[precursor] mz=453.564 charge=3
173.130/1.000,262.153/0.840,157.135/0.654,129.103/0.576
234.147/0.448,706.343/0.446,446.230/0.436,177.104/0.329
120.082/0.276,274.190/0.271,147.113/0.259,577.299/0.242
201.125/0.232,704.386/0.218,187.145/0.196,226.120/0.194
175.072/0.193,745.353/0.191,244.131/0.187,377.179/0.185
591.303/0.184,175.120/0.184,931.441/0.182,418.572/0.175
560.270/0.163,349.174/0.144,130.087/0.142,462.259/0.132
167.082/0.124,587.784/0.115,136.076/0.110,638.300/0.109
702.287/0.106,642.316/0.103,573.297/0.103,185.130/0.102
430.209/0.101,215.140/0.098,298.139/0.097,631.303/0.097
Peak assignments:
y1 +K 147.113
y2 +S 234.147
y3 +N[Deamidated] 349.174
y4 +P 446.230
y5 +N 560.270
y6 +A 631.303
y7 +N 745.353
y8 +W 931.441
y10 2+ +DK 587.784
b2 +AI 185.130
y1-H2O 129.103
y1-NH3 130.087
a2 157.135
internal DKW 430.209
Peptide: AIDKWNANPN[Deamidated]SK [0.99]
Modifications: deamidation on N10; Formula: C59H91N17O20; Monoisotopic mass: 1357.6626 Da; Share of listed intensity explained: 36%; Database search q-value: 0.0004; Measured neutral mass: 1357.670 Da; Order not shown by the fragments: A1-I2, D3-K4

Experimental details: Cleavage enzyme: trypsin. Fragmentation was carried out by HCD, with Orbitrap Fusion Lumos as the instrument.